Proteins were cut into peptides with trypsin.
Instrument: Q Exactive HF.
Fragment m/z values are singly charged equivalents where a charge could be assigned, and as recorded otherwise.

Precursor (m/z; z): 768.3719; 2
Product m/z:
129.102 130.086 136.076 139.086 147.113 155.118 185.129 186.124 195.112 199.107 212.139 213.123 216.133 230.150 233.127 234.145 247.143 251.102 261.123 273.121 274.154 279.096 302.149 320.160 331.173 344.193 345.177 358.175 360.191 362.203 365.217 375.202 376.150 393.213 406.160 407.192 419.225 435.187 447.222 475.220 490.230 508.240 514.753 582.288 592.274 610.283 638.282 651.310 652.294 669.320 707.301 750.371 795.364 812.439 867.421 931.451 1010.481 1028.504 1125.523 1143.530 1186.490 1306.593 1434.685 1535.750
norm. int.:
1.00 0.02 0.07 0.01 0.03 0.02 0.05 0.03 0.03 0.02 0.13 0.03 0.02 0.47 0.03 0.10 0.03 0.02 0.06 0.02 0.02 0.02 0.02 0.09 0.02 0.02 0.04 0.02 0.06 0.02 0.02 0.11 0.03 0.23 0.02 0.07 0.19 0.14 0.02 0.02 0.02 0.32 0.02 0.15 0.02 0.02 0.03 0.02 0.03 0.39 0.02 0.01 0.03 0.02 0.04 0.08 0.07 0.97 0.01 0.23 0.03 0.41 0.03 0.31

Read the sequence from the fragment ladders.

With a charge of 2+, the precursor at m/z 768.3719 amounts to 1534.729 Da as a neutral molecule.

The y ions, taken from the C-terminus, build up from water plus a proton (19.018):
y1 147.113: +128.095 = K
y2 234.145: +87.032 = S
y3 362.203: +128.058 = Q
y4 419.225: +57.022 = G
y5 582.288: +163.063 = Y
y6 669.320: +87.032 = S
y8 931.451: +262.131 = possibly V + Y (order not shown)
y9 1028.504: +97.053 = P
y10 1143.530: +115.026 = D
y11 1306.593: +163.063 = Y
y12 1434.685: +128.092 = K
The whole peptide (MH+) lies 101.05 above the last y ion, matching T

Series: b; read from: N-terminus; start: a proton (1.007):
b2 230.150: +229.143 = possibly K + T (order not shown)
b3 393.213: +163.063 = Y
b4 508.240: +115.027 = D
b? 867.421: +359.181 = residues not identified by this step

From these steps alone: TKYDP<262.131>SYGQSK.

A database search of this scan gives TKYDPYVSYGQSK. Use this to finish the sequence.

YV accounts for the 262.131 gap (calc. 262.132).
Whole peptide: calculated 1534.730 Da, measured 1534.729.

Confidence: 0.99
Ion assignments: 129.102 [y1-H2O], 1028.504 [y9], 230.150 [b2], 1306.593 [y11], 669.320 [y6], 508.240 [b4], 393.213 [b3], 1143.530 [y10], 419.225 [y4], 582.288 [y5], 212.139 [b2-H2O], 375.202 [b3-H2O], 234.145 [y2], 931.451 [y8], 407.192 [int(KYD)], 136.076 [imm Y], 261.123 [int(PY)], 360.191 [int(PYV)], 345.177 [y3-NH3], 867.421 [b7], 376.150 [int(YDP)], 147.113 [y1], 213.123 [b2-NH3], 233.127 [int(PY-CO)], 1434.685 [y12], 652.294 [y6-NH3], 610.283 [int(PYVSY)], 344.193 [y3-H2O], 514.753 [y9^2], 362.203 [y3], 475.220 [int(DPYV)], 447.222 [int(PYVS)], 130.086 [y1-NH3], 251.102 [int(SY)], 490.230 [b4-H2O], 279.096 [int(YD)], 651.310 [y6-H2O], 365.217 [a3], 216.133 [y2-H2O], 273.121 [int(GQS)], 750.371 [y7-H2O], 1125.523 [y10-H2O]